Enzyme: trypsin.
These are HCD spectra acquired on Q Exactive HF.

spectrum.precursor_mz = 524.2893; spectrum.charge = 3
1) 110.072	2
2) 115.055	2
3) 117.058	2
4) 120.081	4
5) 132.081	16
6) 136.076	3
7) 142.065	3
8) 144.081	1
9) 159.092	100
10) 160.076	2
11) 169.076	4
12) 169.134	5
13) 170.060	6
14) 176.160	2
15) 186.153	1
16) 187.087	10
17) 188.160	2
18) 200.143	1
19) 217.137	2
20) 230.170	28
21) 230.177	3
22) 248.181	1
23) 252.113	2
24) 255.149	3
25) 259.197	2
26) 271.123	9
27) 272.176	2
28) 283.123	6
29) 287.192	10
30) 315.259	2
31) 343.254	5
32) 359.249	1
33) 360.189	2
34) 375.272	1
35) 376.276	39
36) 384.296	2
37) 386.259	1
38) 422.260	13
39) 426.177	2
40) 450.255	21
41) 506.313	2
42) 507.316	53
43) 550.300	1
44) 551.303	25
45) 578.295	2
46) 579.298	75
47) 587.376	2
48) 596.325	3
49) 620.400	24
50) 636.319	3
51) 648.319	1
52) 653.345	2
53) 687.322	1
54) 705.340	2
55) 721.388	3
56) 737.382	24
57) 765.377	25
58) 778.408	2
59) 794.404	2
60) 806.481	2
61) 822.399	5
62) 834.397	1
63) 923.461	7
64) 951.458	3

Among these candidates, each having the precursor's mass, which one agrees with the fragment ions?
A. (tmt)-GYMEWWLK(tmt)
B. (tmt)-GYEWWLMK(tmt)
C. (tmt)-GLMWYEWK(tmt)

Answer: B
For the b and y ions, the match counts are 3 for A, 9 for B and 2 for C.

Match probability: 99%
Assigned peaks: y1 = 376.276, y2 = 507.316, y3 = 620.400, y4 = 806.481, b1 = 287.192, b2 = 450.255, b3 = 579.298, b4 = 765.377, b5 = 951.458, y1-NH3 = 359.249, a1 = 259.197, a2 = 422.260, a3 = 551.303, a4 = 737.382, a5 = 923.461, immonium Y = 136.076, immonium W = 159.092, cleaved tag = 230.170